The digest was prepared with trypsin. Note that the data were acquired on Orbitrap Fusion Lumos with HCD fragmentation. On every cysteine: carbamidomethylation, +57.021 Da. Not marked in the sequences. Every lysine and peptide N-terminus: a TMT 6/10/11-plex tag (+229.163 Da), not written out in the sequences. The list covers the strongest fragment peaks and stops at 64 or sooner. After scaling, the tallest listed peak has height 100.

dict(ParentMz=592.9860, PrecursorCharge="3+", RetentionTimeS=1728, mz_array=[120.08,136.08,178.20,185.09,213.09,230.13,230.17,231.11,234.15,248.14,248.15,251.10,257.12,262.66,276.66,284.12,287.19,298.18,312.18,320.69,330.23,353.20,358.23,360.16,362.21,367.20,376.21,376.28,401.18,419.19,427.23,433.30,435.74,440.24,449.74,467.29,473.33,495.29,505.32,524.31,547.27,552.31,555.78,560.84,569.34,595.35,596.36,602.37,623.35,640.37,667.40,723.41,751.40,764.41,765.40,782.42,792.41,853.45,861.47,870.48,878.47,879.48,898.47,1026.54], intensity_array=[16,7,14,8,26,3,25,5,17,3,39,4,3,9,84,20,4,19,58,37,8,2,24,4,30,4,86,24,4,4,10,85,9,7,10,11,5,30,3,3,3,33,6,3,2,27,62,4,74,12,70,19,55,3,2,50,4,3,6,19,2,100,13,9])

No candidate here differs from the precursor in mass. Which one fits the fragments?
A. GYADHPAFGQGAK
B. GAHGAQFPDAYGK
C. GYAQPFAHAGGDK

B

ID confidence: very strong
Peak identities:
ion	m/z
Imm-F	120.08
Imm-Y	136.08
internal-PD-CO	185.09
internal-PD	213.09
cleaved tag	230.17
b3²⁺	248.15
internal-GAQ	257.12
b4²⁺	276.66
internal-PDA	284.12
b1	287.19
b5²⁺	312.18
a2	330.23
b2	358.23
internal-FPD	360.16
b6-H2O²⁺	367.20
b6²⁺	376.21
y1	376.28
y2	433.30
y6²⁺	440.24
b7²⁺	449.74
a3	467.29
b3	495.29
a4	524.31
b9-NH3²⁺	547.27
b4	552.31
b9²⁺	555.78
a5	595.35
y3	596.36
b5	623.35
y4	667.40
a6	723.41
b6	751.40
y5-H2O	764.41
y5-NH3	765.40
y5	782.42
y6-H2O	861.47
a7	870.48
y6	879.48
b7	898.47
y7	1026.54